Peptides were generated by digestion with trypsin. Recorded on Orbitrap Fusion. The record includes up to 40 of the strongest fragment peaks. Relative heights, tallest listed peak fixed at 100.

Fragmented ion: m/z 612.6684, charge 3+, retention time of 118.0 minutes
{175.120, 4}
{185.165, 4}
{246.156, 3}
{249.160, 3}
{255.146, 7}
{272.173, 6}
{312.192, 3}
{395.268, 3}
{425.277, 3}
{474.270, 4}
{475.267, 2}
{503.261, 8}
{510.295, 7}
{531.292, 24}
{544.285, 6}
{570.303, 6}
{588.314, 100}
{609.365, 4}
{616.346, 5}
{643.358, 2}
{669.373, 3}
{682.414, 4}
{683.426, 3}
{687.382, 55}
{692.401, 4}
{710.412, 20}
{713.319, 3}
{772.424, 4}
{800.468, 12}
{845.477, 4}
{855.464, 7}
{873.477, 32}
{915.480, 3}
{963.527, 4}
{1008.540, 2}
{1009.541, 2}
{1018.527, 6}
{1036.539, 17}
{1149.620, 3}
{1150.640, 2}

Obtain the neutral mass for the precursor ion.
By the relation M = (m/z − 1.00728) × 3, M is 1834.983 Da.

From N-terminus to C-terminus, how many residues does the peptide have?
A total of 17 residues.

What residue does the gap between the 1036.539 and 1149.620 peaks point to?
The residue mass of leucine or isoleucine (L/I) is 113.084, which matches the gap of 113.081.

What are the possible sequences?
1. TPLIADVYYIVGGTTPR: 99%

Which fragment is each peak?
175.120: y1, 272.173: y2, 474.270: y4, 531.292: y5, 588.314: y6, 687.382: y7, 800.468: y8, 963.527: y9, 312.192: b3, 425.277: b4, 710.412: b7, 873.477: b8, 1036.539: b9, 1149.620: b10, 255.146: y2-NH3, 570.303: y6-H2O, 669.373: y7-H2O, 692.401: b7-H2O, 855.464: b8-H2O, 1018.527: b9-H2O, 682.414: a7, 845.477: a8, 1008.540: a9, 395.268: int(PLIA), 510.295: int(PLIAD), 609.365: int(PLIADV), 1009.541: a9 M+1

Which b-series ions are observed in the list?
b3, b4, b7, b8, b9 and b10.

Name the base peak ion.
m/z 588.314 is labelled y6, which refers to the last 6 residues (GGTTPR), charge 1+.

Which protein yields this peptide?
N-acylethanolamine-hydrolyzing acid amidase (NAAA, A0A5G2R6W7), residues 263 to 279; the same sequence is also encoded elsewhere (other genes: 4).

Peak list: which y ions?
y1, y2, y4, y5, y6, y7, y8 and y9.